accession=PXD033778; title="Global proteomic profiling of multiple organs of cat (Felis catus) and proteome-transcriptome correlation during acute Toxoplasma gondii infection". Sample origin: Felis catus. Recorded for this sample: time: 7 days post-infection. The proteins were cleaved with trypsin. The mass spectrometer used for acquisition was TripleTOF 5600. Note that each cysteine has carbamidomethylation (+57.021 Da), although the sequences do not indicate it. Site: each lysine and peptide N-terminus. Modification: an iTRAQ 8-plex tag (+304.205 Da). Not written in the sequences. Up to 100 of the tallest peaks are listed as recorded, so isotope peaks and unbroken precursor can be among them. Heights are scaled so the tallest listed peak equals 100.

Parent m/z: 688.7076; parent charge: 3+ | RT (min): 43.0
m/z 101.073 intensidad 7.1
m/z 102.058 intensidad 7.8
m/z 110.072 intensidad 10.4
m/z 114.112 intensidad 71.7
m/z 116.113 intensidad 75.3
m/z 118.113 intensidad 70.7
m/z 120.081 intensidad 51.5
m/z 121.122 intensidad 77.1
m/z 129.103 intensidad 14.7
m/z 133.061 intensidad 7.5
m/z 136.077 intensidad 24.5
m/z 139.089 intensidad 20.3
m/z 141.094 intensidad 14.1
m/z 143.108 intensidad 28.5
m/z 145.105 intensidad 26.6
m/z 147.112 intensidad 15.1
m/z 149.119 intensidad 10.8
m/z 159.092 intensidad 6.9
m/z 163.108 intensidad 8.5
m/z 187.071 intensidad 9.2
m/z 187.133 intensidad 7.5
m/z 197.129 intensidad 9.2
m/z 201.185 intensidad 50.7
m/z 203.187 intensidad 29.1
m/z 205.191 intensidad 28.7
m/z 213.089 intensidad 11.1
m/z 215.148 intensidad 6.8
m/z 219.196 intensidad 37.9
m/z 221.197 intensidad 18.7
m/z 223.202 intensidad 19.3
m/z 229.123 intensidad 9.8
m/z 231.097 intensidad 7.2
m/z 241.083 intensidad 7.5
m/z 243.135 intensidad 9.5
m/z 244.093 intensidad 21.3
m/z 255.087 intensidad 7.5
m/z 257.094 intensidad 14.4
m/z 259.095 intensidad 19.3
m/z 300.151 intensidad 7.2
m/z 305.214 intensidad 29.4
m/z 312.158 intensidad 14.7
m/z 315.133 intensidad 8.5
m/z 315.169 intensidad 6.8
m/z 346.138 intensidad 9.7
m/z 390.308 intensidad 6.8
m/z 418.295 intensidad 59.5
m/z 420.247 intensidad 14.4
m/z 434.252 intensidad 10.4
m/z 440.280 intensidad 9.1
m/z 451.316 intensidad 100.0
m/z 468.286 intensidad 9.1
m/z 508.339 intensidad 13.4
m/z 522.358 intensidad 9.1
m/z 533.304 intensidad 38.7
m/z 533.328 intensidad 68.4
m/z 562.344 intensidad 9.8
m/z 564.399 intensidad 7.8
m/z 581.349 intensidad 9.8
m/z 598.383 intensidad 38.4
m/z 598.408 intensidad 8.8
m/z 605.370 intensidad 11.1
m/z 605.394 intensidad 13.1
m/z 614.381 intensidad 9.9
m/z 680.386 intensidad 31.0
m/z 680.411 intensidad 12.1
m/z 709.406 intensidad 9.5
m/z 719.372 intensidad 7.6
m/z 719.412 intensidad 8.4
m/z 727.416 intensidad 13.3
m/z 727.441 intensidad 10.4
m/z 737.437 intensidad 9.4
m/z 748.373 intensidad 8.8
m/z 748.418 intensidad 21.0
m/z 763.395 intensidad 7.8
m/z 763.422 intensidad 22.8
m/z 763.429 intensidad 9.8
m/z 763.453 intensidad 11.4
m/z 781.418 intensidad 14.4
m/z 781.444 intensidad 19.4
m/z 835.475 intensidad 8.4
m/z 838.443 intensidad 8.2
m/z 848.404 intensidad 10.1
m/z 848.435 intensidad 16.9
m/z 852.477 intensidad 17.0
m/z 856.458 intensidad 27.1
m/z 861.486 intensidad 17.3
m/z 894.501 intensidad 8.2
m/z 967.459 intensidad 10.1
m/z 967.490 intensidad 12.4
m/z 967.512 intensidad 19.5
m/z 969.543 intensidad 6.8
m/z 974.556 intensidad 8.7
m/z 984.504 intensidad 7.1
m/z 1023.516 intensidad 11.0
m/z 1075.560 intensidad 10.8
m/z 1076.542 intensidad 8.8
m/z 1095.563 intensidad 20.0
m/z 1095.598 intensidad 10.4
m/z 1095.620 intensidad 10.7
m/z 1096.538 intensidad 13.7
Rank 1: IDFTADQIEEFK
Match confidence: firm, 99%
Other candidates: -
PTMs: only the fixed ones; Formula: C80[13C]14H146N20[15N]2O29; Bonds covered: 11 of 11; From protein: EF-hand domain-containing protein (MYL4, A0ABI7XHC3); Taxon: Felis catus; Order not shown by the fragments: none
Assignments:
mz,ion
451.316,y1
121.122,reporter
116.113,reporter
114.112,reporter
118.113,reporter
533.328,b2
418.295,b1
598.383,y2
680.386,b3
305.214,tag ion
856.458,y4
1095.563,b7
967.512,b6
781.444,b4
852.477,b5
727.441,y3
581.349,y2-NH3
763.429,b4-H2O
709.406,y3-H2O
838.443,y4-H2O
390.308,a1
969.543,y5